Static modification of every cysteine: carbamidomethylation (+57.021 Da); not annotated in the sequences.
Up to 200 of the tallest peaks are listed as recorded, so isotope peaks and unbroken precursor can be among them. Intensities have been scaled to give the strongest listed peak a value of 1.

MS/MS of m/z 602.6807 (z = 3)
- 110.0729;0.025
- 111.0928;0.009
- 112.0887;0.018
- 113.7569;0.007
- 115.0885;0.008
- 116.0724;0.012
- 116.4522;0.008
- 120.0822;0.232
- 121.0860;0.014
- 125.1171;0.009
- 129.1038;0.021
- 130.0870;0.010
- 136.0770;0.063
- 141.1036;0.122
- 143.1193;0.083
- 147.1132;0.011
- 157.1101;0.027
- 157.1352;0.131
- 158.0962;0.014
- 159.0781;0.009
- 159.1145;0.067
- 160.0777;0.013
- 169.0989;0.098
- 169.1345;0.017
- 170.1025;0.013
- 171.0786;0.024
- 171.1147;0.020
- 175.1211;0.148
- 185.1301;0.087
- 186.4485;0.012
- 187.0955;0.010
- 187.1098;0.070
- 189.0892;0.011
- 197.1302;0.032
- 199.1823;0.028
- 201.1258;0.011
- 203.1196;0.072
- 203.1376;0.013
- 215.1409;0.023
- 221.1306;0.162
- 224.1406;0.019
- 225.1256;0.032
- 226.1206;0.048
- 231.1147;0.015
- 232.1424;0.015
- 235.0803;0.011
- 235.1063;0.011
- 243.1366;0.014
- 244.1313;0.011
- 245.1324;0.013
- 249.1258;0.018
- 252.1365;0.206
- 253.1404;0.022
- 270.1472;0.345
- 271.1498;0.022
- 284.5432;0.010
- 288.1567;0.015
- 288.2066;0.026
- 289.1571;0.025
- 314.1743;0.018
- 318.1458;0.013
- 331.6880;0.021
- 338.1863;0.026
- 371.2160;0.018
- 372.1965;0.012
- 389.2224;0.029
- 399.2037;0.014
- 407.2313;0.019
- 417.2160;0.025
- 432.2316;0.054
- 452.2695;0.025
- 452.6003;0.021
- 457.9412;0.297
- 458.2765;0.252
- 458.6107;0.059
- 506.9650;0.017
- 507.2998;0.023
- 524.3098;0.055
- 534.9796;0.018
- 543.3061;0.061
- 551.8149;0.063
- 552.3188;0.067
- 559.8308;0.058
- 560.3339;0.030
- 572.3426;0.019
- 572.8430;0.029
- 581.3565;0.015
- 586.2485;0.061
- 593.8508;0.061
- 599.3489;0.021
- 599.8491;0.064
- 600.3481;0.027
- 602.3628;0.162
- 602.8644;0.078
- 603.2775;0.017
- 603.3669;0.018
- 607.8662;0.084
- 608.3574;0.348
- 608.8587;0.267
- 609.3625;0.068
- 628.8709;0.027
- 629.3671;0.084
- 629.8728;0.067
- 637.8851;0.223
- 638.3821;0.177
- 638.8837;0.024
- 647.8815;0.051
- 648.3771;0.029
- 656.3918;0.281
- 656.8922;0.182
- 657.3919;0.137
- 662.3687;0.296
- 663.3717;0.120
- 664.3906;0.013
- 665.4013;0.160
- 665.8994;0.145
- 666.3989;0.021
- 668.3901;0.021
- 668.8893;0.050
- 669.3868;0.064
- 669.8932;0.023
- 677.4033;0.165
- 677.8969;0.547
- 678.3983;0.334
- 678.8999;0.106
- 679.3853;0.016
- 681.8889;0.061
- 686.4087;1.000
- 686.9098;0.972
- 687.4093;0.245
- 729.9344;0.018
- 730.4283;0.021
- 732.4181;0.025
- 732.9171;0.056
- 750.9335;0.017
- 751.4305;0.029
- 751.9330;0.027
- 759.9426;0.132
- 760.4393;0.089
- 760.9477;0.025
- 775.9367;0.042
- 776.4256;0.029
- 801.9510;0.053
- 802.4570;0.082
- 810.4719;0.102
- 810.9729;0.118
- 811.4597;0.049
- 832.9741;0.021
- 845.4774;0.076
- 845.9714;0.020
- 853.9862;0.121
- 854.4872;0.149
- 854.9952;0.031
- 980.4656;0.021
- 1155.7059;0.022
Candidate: VSTFPAGSFQARLRLR
Probability correct: 0.90
Modifications: none; Mass error: +7.9 ppm
Fragment annotation: immonium R-NH3 at 112.0887, immonium F at 120.0822, immonium F 13C at 121.0860, y1-H2O at 157.1101, y1-NH3 at 158.0962, a2 at 159.1145, b2-H2O at 169.0989, b2-H2O 13C at 170.1025, int(ST-H2O) at 171.0786, y1 at 175.1211, b2 at 187.1098, int(ST) at 189.0892, int(TF-CO) at 221.1306, int(PAG) at 226.1206, int(TF-H2O) at 231.1147, int(FP) at 245.1324, int(TF) at 249.1258, b3-H2O at 270.1472, b3-H2O 13C at 271.1498, b3 at 288.1567, y2 at 288.2066, b4-H2O at 417.2160, y13 3+ at 506.9650, y13 3+ 13C at 507.2998, y10-NH3 2+ at 593.8508, y11-H2O 2+ at 628.8709, y11-NH3 2+ at 629.3671, y11-NH3 2+ 13C at 629.8728, y11 2+ at 637.8851, y11 2+ 13C at 638.3821, y11 2+ 13C2 at 638.8837, y12-H2O 2+ at 677.4033, y12-NH3 2+ at 677.8969, y12-NH3 2+ 13C at 678.3983, y12-NH3 2+ 13C2 at 678.8999, y12 2+ at 686.4087, y12 2+ 13C at 686.9098, y12 2+ 13C2 at 687.4093, y13-H2O 2+ at 750.9335, y13-NH3 2+ at 751.4305, y13-NH3 2+ 13C at 751.9330, y13 2+ at 759.9426, y13 2+ 13C at 760.4393, y13 2+ 13C2 at 760.9477, y14-NH3 2+ at 801.9510, y14-NH3 2+ 13C at 802.4570, y14 2+ at 810.4719, y14 2+ 13C at 810.9729, y15-NH3 2+ at 845.4774, y15-NH3 2+ 13C at 845.9714, y15 2+ at 853.9862, y15 2+ 13C at 854.4872, y15 2+ 13C2 at 854.9952

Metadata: This one is from Homo sapiens. The digest was prepared with trypsin. The peptide ions were fragmented by HCD.